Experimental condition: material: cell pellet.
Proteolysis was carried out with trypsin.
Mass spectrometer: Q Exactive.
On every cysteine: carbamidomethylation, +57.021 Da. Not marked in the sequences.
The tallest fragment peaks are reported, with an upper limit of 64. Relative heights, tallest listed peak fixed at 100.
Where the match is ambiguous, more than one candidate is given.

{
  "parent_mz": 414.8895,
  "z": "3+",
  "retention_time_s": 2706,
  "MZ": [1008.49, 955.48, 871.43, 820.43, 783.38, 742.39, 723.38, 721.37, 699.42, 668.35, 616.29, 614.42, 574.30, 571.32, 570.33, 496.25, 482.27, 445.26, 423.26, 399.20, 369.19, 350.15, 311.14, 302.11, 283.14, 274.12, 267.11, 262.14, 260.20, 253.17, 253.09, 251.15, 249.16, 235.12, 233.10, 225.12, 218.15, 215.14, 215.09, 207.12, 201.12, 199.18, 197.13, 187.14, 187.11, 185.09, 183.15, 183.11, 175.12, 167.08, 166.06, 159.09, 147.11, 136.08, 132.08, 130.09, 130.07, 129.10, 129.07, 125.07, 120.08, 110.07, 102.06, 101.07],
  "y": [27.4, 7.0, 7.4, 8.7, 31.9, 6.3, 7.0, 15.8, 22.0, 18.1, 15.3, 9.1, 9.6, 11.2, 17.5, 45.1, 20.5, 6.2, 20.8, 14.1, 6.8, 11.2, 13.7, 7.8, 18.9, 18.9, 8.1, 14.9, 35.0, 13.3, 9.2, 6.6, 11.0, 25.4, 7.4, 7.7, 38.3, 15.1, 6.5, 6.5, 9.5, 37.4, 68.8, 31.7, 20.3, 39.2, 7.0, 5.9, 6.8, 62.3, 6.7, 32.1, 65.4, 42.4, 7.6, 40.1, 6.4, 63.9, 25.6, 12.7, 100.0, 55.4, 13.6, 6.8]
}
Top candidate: EIDWLRPDAK
Est. probability: 90%
Mods: none
Chemical formula: C56H87N15O17
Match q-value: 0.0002
Neutral mass: 1241.647 Da
Residues the ladder does not order: E1-W4, L5-D8
Ions assigned:
  147.11 y1+
  218.15 y2+
  699.42 y6+
  129.10 y1-H2O+
  130.09 y1-NH3+
  201.12 y2-NH3+
  225.12 b2-H2O+
  1008.49 b8-NH3+
  102.06 a1+
  215.14 a2+
  159.09 immonium W
Likely also present: LIDPPLHEFVPHDK (4+, m/z 414.98): y2+ 262.14, y3+ 399.20, y4+ 496.25, y6+ 742.39, y7+ 871.43